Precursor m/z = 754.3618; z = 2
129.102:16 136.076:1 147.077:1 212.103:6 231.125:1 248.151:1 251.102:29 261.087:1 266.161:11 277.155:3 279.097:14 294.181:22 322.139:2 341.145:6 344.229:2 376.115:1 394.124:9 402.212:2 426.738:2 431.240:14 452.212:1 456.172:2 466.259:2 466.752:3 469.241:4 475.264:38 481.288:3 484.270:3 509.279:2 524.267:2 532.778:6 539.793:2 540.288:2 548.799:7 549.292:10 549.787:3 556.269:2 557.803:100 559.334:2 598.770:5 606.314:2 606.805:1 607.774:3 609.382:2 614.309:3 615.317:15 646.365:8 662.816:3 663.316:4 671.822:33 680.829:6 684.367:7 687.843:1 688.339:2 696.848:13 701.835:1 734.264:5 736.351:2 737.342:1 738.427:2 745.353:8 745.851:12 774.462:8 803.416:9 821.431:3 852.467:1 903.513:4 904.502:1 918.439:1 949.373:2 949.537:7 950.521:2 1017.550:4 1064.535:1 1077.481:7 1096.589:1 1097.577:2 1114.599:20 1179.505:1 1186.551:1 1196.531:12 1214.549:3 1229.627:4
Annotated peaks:
y2+: 294.181
y3+: 431.240
y4+: 559.334
y5+: 646.365
y6+: 774.462
y8+: 1017.550
y8++: 509.279
y9+: 1114.599
y9++: 557.803
y10+: 1229.627
y10++: 615.317
y11++: 696.848
b2+: 279.097
b3+: 394.124
b6+: 734.264
b9+: 1077.481
b10+: 1214.549
b10++: 607.774
b11++: 671.822
y2-NH3+: 277.155
y9-H2O+: 1096.589
y9-NH3+: 1097.577
y9-H2O++: 548.799
y9-NH3++: 549.292
y10-H2O++: 606.314
y10-NH3++: 606.805
y11-H2O++: 687.843
y11-NH3++: 688.339
b2-H2O+: 261.087
b3-H2O+: 376.115
b10-H2O+: 1196.531
b10-H2O++: 598.770
b11-H2O++: 662.816
b11-NH3++: 663.316
a2+: 251.102
a10+: 1186.551
precursor-H2O++: 745.353
precursor-NH3++: 745.851
int(PN): 212.103
int(KH): 266.161
int(PNE): 341.145
int(KSK): 344.229
int(DPNE): 456.172
int(PNEK): 469.241
int(KSKH): 481.288
int(PNEKS): 556.269
int(PNEKSK): 684.367
imm Y: 136.076
Proposed sequence: DYDPNEKSKHKF [99%]
Modifications: none; Molecular formula: C67H98N18O22; Theoretical neutral mass: 1506.7103 Da; Cleavages seen: 10 of 11; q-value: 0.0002; Neutral mass: 1506.709 Da

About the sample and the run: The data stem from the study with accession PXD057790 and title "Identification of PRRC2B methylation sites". The sample derives from Homo sapiens. The sample: strain: HEK 293T; extract: chymotrypsin digest. The protease here was chymotrypsin. Acquisition details: instrument Q Exactive, fragmentation HCD.